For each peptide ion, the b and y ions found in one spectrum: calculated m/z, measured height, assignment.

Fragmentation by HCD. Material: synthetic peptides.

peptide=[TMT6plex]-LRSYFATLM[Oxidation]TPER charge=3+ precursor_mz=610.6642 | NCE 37
175.119	100	y1
250.181	12	b2^2
293.697	12	b3^2
375.229	12	b4^2
401.214	44	y3
448.763	19	b5^2
484.282	19	b6^2
502.262	25	y4
534.806	50	b7^2
591.348	50	b8^2
649.297	19	y5
664.865	19	b9^2
715.389	12	b10^2
762.381	6	y6
1068.604	6	b7

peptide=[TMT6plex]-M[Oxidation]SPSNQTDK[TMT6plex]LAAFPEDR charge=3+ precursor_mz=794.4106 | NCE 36
175.119	100	y1
290.146	67	y2
377.206	11	b1
464.238	11	b2
516.241	33	y4
638.367	89	y9^2
663.310	17	y5
695.880	11	y10^2
732.382	6	b9^2
734.347	17	y6
746.404	6	y11^2
805.384	28	y7
810.433	6	y12^2
824.442	11	b11^2
859.961	17	b12^2
867.455	6	y13^2
918.468	17	y8
933.495	11	b13^2
959.497	67	y15^2
1003.013	28	y16^2
1046.543	6	b15^2
1104.056	11	b16^2
1106.499	11	b8
1275.726	6	y9

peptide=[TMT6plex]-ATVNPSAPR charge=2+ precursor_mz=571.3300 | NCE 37
175.119	17	y1
272.172	19	y2
301.207	22	b1
343.209	6	y3
402.255	25	b2
430.241	2	y4
501.323	34	b3
527.294	28	y5
615.366	100	b4
641.337	17	y6
712.419	5	b5
740.405	15	y7
799.451	30	b6
841.453	34	y8
870.488	31	b7

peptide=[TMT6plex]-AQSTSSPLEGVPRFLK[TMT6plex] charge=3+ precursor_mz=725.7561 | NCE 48
301.207	100	b1
376.276	100	y1
429.266	78	b2
445.295	13	y5^2
489.360	51	y2
516.298	49	b3
523.340	21	y7^2
617.346	35	b4
636.428	48	y3
692.929	12	y10^2
704.378	45	b5
779.961	4	y12^2
791.410	58	b6
830.485	4	y13^2
874.001	3	y14^2
889.582	23	y5
1001.547	9	b8
1045.672	15	y7
1130.589	7	b9
1174.715	5	y8
1187.611	9	b10
1384.851	11	y10

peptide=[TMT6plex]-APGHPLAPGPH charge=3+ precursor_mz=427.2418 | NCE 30
156.077	31	y1
253.130	26	y2
296.674	38	b4^2
301.207	37	b1
310.151	15	y3
344.692	32	y7^2
345.200	46	b5^2
398.260	4	b2
401.742	20	b6^2
407.204	100	y4
437.261	41	b7^2
455.282	96	b3
478.241	40	y5
485.787	2	b8^2
490.259	3	y10^2
514.298	24	b9^2
591.325	12	y6
592.340	69	b4
688.378	18	y7
689.393	16	b5

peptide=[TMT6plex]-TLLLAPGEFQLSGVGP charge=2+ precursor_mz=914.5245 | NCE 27
116.071	3	y1
173.092	12	y2
272.160	3	y3
329.182	2	y4
416.214	3	y5
444.302	3	b2
529.298	1	y6
557.386	7	b3
670.470	24	b4
741.507	100	b5
895.581	1	b7
1024.624	19	b8
1087.542	4	y11
1171.692	9	b9
1299.751	11	b10
1412.835	5	b11
1499.867	3	b12
1556.889	3	b13
1655.957	1	b14